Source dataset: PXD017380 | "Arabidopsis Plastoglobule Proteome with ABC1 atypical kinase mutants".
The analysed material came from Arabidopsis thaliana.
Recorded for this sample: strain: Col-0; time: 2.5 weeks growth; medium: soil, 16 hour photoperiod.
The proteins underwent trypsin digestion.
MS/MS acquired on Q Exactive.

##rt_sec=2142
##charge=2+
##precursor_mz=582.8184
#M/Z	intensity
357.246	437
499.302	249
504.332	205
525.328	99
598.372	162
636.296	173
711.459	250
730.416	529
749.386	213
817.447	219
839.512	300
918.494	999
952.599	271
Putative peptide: FVTSPEFPLK (0.90)
Molecular formula: C57H85N11O15 | Monoisotopic mass: 1163.6227 Da | Mass error: -0.4 ppm | Matched intensity: 53% | Cleavages seen: 4 of 9 | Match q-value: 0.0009 | Order taken from the database: F1-V2, P5-F7, P8-K10
Fragment assignments: 357.246: y3 | 730.416: y6 | 817.447: y7 | 918.494: y8